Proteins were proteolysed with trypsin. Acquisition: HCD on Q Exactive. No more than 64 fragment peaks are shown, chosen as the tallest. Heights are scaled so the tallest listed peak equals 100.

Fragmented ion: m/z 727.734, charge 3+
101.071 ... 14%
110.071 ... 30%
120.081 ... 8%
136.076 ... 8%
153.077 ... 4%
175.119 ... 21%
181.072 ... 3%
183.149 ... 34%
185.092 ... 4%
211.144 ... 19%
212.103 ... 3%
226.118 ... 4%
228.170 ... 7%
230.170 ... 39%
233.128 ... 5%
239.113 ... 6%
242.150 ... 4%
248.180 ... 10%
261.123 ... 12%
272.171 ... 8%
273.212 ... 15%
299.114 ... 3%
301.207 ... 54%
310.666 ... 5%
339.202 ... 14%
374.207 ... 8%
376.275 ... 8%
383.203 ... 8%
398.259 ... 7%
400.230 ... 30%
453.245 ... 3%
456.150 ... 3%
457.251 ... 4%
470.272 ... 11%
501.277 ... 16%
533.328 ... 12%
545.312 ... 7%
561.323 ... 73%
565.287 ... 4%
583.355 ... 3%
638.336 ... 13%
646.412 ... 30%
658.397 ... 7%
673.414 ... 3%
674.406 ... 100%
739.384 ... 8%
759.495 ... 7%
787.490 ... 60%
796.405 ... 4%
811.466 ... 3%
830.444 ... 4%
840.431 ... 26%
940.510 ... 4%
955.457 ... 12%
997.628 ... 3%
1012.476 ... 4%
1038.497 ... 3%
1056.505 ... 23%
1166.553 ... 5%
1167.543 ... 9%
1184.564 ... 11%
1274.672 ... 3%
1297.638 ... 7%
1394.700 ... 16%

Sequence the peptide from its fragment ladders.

Neutral precursor mass: 2180.180 Da, from m/z 727.734 at charge 3+.

We read the y series from the C-terminus, starting from water plus a proton (19.018):
y1 175.119: +156.101 = R
y3 400.230: +225.111 = a gap that fits P + Q (order open)
y4 501.277: +101.047 = T
y5 638.336: +137.059 = H
y6 739.384: +101.048 = T
y7 840.431: +101.047 = T
y8 955.457: +115.026 = D
y9 1056.505: +101.048 = T
y10 1184.564: +128.059 = Q
y11 1297.638: +113.074 = L/I
y12 1394.700: +97.062 = P
Interval from the last y ion to the full peptide (MH+): 786.49 = a gap that this step does not resolve

With a proton (1.007) as the starting point, the b ladder from the N-terminus reads:
b1 301.207: +300.200 = A with the terminal +229.16
b2 398.259: +97.052 = P
b3 561.323: +163.064 = Y
b4 674.406: +113.083 = L/I
b5 787.490: +113.084 = L/I
b7 997.628: +210.138 = a gap that fits L/I + P (order open)

Partial sequence: [+229.1629]-APYLLPLQTDTTHT<225.111>R. L stands for leucine or isoleucine, which have the same mass.

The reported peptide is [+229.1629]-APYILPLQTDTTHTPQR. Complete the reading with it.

- PQ: calculated 225.111, observed 225.111
Its calculated mass is 2180.179 Da, and the precursor gives 2180.180.

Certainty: 99%
Interpreted peaks: 175.119 is y1, 400.230 is y3, 501.277 is y4, 638.336 is y5, 739.384 is y6, 840.431 is y7, 955.457 is y8, 1056.505 is y9, 1184.564 is y10, 1297.638 is y11, 1394.700 is y12, 301.207 is b1, 398.259 is b2, 561.323 is b3, 674.406 is b4, 787.490 is b5, 997.628 is b7, 383.203 is y3-NH3, 310.666 is y5-H2O^2, 1038.497 is y9-H2O, 1166.553 is y10-H2O, 1167.543 is y10-NH3, 273.212 is a1, 533.328 is a3, 646.412 is a4, 759.495 is a5, 183.149 is LP-CO internal, 211.144 is LP internal, 226.118 is PQ internal, 233.128 is PY-CO internal, 239.113 is TH internal, 242.150 is LQ internal, 261.123 is PY internal, 339.202 is PLQ internal, 374.207 is PYI internal, 101.071 is imm Q, 110.071 is imm H, 136.076 is imm Y, 230.170 is tag ion